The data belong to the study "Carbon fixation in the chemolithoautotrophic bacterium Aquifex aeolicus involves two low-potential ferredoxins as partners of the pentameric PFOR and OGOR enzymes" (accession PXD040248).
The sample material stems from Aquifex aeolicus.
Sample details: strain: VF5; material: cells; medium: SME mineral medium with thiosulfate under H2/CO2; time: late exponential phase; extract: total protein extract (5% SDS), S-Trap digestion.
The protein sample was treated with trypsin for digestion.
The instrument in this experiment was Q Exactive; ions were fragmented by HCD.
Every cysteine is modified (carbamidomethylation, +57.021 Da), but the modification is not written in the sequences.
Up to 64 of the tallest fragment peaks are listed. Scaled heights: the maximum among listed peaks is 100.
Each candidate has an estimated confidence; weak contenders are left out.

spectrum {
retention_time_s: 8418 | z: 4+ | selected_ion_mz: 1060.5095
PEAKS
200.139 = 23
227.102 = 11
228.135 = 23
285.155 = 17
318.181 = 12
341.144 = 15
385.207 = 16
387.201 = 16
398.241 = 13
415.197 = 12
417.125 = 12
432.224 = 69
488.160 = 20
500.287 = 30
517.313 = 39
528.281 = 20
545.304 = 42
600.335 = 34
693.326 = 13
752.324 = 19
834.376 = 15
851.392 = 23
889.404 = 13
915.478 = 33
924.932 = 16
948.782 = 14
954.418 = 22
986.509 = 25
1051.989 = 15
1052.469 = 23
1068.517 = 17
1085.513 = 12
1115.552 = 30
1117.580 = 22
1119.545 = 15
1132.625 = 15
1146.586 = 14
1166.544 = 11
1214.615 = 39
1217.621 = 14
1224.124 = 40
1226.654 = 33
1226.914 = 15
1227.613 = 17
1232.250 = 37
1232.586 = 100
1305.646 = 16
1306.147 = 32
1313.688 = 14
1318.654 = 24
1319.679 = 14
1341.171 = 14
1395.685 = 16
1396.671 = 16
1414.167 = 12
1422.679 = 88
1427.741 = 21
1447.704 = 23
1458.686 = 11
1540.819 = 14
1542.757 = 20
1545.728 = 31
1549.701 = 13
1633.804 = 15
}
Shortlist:
* FGINIPENTYFVPGLHNTTTDEVHFYDLEQFPQEVK (high, 90%)
PTMs: none
Elemental formula: C196H280N46O60
Theoretical neutral mass: 4238.0273 Da
Protein's organism: Aquifex aeolicus
Neutral mass: 4238.009 Da
Order not fixed by the main ion series: F1-I3, P6-T9, F11-V12, P13-D21, E22-H24, Y26-D27, L28-F31, P32-K36
Fragment assignments:
| m/z | ion |
|---|---|
| 285.155 | internal GIN |
| 318.181 | b3 |
| 341.144 | internal PEN |
| 398.241 | internal GINI |
| 415.197 | b4-NH3 |
| 432.224 | b4 |
| 517.313 | a5 |
| 528.281 | b5-NH3 |
| 545.304 | b5 |
| 600.335 | y5 |
| 752.324 | internal PENTYF |
| 948.782 | b25+++ |
| 986.509 | b9 |
| 1117.580 | y9 |
| 1166.544 | b21++ |
| 1214.615 | y10-H2O |
| 1232.250 | y31+++ |
| 1232.586 | y31+++ iso1 |
| 1395.685 | b12 |
| 1414.167 | b25-NH3++ |
| 1422.679 | b25++ |
| 1542.757 | y12 |
| 1545.728 | y26++ |